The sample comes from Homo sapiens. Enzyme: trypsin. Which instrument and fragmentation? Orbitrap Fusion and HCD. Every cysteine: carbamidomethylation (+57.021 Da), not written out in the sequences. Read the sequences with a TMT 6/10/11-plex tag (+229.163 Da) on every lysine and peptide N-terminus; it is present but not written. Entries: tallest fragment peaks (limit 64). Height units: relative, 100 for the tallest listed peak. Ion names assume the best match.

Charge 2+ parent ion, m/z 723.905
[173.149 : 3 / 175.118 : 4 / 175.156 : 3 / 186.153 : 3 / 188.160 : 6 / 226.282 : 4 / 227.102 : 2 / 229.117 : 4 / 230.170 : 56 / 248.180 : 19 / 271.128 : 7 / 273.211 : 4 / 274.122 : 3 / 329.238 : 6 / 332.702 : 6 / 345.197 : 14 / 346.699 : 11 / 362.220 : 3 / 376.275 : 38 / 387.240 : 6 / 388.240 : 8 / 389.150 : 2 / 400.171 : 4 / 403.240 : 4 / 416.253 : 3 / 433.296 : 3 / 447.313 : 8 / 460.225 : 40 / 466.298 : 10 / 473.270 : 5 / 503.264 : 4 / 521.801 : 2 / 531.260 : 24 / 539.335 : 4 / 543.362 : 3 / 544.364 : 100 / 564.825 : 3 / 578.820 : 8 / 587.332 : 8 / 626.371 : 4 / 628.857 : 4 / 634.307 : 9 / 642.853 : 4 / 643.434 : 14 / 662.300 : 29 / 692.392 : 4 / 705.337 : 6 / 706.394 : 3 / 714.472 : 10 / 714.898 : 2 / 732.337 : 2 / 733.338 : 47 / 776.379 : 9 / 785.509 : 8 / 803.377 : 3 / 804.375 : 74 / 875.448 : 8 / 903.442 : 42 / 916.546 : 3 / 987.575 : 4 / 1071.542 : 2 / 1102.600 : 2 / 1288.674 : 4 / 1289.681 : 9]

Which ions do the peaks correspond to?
{"376.275": "y1 +K", "447.313": "y2 +A", "544.364": "y3 +P", "643.434": "y4 +V", "714.472": "y5 +A", "785.509": "y6 +A", "916.546": "y7 +M", "987.575": "y8 +A", "345.197": "b1 +D", "460.225": "b2 +D", "531.260": "b3 +A", "662.300": "b4 +M", "733.338": "b5 +A", "804.375": "b6 +A", "903.442": "b7 +V", "1071.542": "b9 +PA", "503.264": "a3", "634.307": "a4", "776.379": "a6", "875.448": "a7", "714.898": "prec-H2O++", "274.122": "internal-AMA", "389.150": "internal-DAMA", "230.170": "tag ion"}

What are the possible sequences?
1) DDAMAAVPAK | confident